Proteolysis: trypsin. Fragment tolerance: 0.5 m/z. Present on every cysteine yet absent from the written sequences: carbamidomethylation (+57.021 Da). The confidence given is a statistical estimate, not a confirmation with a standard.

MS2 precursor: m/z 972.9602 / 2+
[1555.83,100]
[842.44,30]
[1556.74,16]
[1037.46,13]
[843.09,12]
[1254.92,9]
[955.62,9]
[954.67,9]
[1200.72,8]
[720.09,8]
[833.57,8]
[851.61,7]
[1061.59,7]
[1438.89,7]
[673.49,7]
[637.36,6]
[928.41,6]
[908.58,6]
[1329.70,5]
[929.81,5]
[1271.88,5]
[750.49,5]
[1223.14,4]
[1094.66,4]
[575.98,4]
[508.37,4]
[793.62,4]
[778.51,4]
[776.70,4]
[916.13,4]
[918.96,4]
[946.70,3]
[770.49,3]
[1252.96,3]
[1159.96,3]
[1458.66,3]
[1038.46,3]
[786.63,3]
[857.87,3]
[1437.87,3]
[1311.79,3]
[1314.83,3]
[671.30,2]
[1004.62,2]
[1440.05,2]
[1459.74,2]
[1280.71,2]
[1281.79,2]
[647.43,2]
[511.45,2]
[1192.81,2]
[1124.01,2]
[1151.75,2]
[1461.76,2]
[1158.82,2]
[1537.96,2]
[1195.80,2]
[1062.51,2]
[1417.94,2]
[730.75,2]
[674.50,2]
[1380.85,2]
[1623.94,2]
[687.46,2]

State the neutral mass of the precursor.
1943.906 Da [(m/z − 1.00728) × 2].

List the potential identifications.
NFKPEEYWTIEGEFR
Estimated confidence: 99%

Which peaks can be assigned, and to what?
508.37 [y_4]; 637.36 [y_5 +E]; 750.49 [y_6 +I]; 851.61 [y_7 +T]; 1037.46 [y_8 +W]; 1200.72 [y_9 +Y]; 1329.70 [y_10 +E]; 1555.83 [y_12 +PE]; 778.51 [y_12++]; 842.44 [y_13++ +K]; 916.13 [y_14++ +F]; 908.58 [b_7]; 1094.66 [b_8 +W]; 1437.87 [b_11 +TIE]; 1623.94 [b_13 +GE]; 833.57 [y_7-H2O]; 1311.79 [y_10-H2O]; 1280.71 [a_10]; 1038.46 [y_8 13C]; 1556.74 [y_12 13C]

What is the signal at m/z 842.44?
Peak at m/z 842.44, assigned y_13++: the last 13 residues (KPEEYWTIEGEFR), charge 2+.

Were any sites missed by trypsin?
No.

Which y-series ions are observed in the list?
y4, y5, y6, y7, y8, y9, y10, y12, y13 and y14.

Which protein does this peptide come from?
DNA topoisomerase 1 (topA, Q06AK7), residues 184 to 198 (not unique: other genes encoding it, 2).